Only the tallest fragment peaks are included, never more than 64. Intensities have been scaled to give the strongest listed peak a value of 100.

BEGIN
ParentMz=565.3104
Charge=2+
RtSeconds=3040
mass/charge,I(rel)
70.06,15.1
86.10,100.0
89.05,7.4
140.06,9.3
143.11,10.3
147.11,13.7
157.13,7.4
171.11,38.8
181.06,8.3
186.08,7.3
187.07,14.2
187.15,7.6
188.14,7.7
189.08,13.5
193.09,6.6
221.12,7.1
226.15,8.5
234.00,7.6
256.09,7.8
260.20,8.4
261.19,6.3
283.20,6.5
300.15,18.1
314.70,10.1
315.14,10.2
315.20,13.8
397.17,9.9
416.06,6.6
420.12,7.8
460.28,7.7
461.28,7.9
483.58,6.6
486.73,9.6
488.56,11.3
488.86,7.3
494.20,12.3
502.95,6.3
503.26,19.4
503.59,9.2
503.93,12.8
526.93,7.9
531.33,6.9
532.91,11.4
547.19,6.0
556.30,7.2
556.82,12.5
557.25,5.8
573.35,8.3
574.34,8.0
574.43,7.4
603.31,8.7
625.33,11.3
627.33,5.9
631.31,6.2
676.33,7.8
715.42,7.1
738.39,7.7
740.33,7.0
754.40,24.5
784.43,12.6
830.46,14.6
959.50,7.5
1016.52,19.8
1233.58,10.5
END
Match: LGES(fo)AAIEALK
Confidence: 0.45
Runners-up: LGES(fo)AAIEAIK 0.45
The sequence fits with Ile and with Leu.
Fragment matches for the first candidate:
86.10 imm. L/I
147.11 y1
171.11 b2
260.20 y2
300.15 b3
397.17 b4-H2O
460.28 y4
556.30 precursor-H2O++
557.25 b6
715.42 y7
830.46 y8
959.50 y9
1016.52 y10

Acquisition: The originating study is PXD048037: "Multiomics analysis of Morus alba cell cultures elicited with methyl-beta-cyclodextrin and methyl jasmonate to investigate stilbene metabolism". Taxonomy: Morus alba. Morus alba cell suspension cultures were elicited with methyl-beta-cyclodextrin plus methyl jasmonate to study stilbene biosynthesis. Elicited and control cultures were sampled over a time course, and label-free proteomics was run at 24, 48 and 72 hours alongside RNA-seq used to reannotate the genome. The sample: material: suspension culture cells; extract: total protein, phenol extraction, tryptic digest. Proteins were subjected to digestion with trypsin. The spectra come from 6550 iFunnel Q-TOF LC/MS, and fragmentation was by CID.